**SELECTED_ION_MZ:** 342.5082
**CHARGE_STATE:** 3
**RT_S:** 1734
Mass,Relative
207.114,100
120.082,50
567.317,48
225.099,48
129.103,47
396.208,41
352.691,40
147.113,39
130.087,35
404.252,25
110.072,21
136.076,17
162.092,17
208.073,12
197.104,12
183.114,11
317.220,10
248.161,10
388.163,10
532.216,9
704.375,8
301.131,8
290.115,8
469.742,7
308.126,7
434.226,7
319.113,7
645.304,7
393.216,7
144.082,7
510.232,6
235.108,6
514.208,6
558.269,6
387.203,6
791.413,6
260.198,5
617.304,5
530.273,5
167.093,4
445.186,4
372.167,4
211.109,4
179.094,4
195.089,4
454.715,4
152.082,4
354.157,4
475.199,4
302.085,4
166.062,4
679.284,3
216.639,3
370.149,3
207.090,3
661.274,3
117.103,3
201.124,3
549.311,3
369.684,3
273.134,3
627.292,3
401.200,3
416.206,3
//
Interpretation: SFSHYSGLK
Certainty: 99%
Modifications: none
Backbone bonds with an ion: 8 of 8
Source protein: SERPINE1 mRNA-binding protein 1 (SERBP1, Q8NC51)
Taxon: Homo sapiens
Measured neutral mass: 1024.503 Da
Residues whose order the peaks leave open: none
Fragment matches: 207.11 [a2], 120.08 [imm. F], 567.32 [y5], 225.10 [int. SH], 129.10 [y1-H2O], 396.21 [y7^2], 352.69 [y6^2], 147.11 [y1], 130.09 [y1-NH3], 404.25 [y4], 110.07 [imm. H], 136.08 [imm. Y], 197.10 [int. SH-CO], 317.22 [y3], 388.16 [int. SHY], 704.38 [y6], 301.13 [int. HY], 290.12 [int. YSG-H2O], 469.74 [y8^2], 308.13 [int. YSG], 235.11 [b2], 387.20 [y7-H2O^2], 791.41 [y7], 260.20 [y2], 445.19 [int. HYSG], 372.17 [int. FSH], 354.16 [int. FSH-H2O], 475.20 [int. SHYS], 207.09 [int. SH-H2O], 273.13 [int. HY-CO]

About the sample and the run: Sample: Homo sapiens. Acquired with HCD fragmentation.